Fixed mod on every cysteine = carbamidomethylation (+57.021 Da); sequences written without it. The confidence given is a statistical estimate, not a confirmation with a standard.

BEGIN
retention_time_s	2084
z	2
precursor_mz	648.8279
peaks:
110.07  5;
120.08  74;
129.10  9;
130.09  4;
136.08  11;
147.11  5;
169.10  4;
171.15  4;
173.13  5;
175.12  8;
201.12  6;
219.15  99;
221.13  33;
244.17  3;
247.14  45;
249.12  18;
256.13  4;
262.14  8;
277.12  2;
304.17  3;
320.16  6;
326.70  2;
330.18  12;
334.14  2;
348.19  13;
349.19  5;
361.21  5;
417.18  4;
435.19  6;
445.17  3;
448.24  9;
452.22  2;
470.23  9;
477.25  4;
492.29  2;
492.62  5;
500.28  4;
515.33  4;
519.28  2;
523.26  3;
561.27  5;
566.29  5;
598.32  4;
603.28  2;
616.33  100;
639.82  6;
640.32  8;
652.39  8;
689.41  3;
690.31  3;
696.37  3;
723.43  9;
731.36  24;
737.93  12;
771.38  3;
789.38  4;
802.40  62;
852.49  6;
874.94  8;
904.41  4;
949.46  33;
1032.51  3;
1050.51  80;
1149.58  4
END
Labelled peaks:
F immonium	120.08
y1-H2O	129.10
y1-NH3	130.09
y1	147.11
int. PA	169.10
int. VT-CO	173.13
int. VT	201.12
a2	219.15
int. TF-CO	221.13
b2	247.14
int. TF	249.12
int. PAS	256.13
y2	262.14
int. TFA	320.16
b3-H2O	330.18
int. FAD	334.14
b3	348.19
y3	361.21
int. TFAD	435.19
y4	448.24
int. PASVD	470.23
b4-H2O	477.25
y5	519.28
y6-H2O	598.32
y6	616.33
precursor-H2O(2+)	639.82
precursor-NH3(2+)	640.32
y7	731.36
y8	802.40
y9	949.46
y10-H2O	1032.51
y10	1050.51
y11	1149.58
Likeliest peptide: FVTFADPASVDK [secure]
Modifications: none; Formula: C60H89N13O19; Monoisotopic mass: 1295.6398 Da; Precursor mass error: +1.1 ppm; Matched intensity: 83%; Bond coverage: 11 of 11; From protein: RNA-binding protein Musashi homolog 2 (MSI2, Q96DH6); Residues: 66-77; Taxon: Homo sapiens; Precursor neutral mass: 1295.641 Da; Stretches of unproven order: none

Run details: The biological material was derived from Homo sapiens. Fragmentation: HCD.